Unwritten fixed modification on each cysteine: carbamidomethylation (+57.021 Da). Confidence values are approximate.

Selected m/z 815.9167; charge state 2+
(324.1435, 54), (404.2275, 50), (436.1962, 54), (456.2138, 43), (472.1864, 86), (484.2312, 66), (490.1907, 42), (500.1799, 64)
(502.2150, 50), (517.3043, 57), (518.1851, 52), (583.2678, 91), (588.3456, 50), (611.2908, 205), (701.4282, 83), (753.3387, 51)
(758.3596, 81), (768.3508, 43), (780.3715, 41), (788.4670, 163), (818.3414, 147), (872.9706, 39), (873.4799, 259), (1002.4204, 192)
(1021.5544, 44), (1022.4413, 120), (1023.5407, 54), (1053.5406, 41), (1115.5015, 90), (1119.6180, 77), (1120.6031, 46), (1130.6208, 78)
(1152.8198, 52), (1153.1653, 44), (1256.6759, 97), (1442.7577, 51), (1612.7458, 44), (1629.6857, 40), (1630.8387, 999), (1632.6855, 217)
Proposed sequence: STWHVFPVSSSIQR
Estimated probability: 0.90
Calculated mass: 1629.8263 Da | Error: -4.6 ppm | Backbone bonds with an ion: 5 of 13 | Organism: Homo sapiens
Identified fragments: b5 (611.2908), b6 (758.3596), y8 (873.4799), y10 (1119.6180), y11 (1256.6759), y12 (1442.7577), precursor (1630.8387)

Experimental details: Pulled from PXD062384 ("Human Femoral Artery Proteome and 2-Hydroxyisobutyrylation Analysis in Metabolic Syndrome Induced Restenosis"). Organism(s): Homo sapiens. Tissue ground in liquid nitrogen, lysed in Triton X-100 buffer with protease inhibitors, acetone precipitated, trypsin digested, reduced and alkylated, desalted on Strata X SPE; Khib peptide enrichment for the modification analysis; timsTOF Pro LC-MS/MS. Protease used: trypsin. Acquired on timsTOF Pro. Fragments with a clear isotope pattern were recalculated as singly charged ions.